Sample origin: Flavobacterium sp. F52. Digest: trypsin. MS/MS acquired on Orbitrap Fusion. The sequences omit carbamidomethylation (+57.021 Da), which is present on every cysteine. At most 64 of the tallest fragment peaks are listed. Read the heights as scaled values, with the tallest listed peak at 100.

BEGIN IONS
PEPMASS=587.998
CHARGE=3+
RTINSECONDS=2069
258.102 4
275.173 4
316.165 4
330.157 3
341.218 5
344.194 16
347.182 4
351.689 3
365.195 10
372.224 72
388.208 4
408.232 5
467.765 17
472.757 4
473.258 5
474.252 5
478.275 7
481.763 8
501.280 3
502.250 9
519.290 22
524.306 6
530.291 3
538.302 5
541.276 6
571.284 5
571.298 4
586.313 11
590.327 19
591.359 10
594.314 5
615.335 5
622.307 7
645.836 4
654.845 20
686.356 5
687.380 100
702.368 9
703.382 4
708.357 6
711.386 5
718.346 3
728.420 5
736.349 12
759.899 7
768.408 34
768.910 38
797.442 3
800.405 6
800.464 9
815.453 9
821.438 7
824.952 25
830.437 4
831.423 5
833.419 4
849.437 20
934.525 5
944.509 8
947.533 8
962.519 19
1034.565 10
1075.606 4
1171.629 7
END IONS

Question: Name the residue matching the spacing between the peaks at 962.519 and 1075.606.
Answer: Taking the difference yields 113.087, in agreement with leucine or isoleucine (L/I), residue mass 113.084.

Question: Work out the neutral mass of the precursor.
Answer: It is 1760.972 Da, since (m/z − 1.00728) × 3 gives that value.

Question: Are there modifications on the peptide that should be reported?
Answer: The answer is no.

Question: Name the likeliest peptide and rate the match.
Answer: IINIHHSFLPAFPGAK - 0.99

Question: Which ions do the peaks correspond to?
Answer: 275.173 (y3), 316.165 (internal PAF), 341.218 (b3), 344.194 (y7++), 365.195 (internal NIH), 372.224 (y4), 388.208 (internal IHH), 408.232 (b7++), 472.757 (b8-H2O++), 478.275 (internal INIH), 481.763 (b8++), 502.250 (internal NIHH), 519.290 (y5), 538.302 (b9++), 541.276 (internal PAFPGA), 586.313 (y11++), 590.327 (y6), 591.359 (b5), 645.836 (y12-H2O++), 654.845 (y12++), 687.380 (y7), 711.386 (y13++), 728.420 (b6), 759.899 (y14-NH3++), 768.408 (y14++), 768.910 (y14++ M+1), 797.442 (b7-H2O), 800.464 (y8), 815.453 (b7), 824.952 (y15++), 934.525 (a8), 944.509 (b8-H2O), 947.533 (y9), 962.519 (b8), 1034.565 (y10), 1075.606 (b9), 1171.629 (y11)

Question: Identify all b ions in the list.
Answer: b3, b5, b6, b7, b8 and b9.

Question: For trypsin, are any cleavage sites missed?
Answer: No missed sites.

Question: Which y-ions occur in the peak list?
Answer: y3, y4, y5, y6, y7, y8, y9, y10, y11, y12, y13, y14 and y15.

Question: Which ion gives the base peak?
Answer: m/z 687.380 corresponds to y7, i.e. the last 7 residues (PAFPGAK), charge 1+.